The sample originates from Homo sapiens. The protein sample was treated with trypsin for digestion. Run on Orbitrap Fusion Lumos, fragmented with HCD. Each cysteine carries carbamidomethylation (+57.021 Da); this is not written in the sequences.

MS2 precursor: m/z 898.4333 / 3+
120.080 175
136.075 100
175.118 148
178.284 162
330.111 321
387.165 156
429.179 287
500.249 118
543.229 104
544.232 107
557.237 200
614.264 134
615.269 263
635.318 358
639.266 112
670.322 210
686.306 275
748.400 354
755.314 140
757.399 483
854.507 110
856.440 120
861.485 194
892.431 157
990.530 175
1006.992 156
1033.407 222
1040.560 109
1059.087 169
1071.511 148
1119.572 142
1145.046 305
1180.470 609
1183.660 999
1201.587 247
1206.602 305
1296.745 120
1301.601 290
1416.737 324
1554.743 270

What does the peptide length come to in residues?
Length: 22 residues.

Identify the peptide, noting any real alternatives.
NTCEHIYDFPPLSEELISEMIR
Assignment confidence: 0.90

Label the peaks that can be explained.
1180.47 -> b(9), 757.40 -> y(13)++, 635.32 -> y(5), 748.40 -> y(6), 1416.74 -> y(12), 1206.60 -> y(10), 1033.41 -> b(8), 861.49 -> y(7), 990.53 -> y(8), 120.08 -> imm. F, 175.12 -> y(1), 1119.57 -> y(9), 755.31 -> b(6), 639.27 -> b(10)++, 136.08 -> imm. Y

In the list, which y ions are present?
y1, y5, y6, y7, y8, y9, y10, y12 and y13.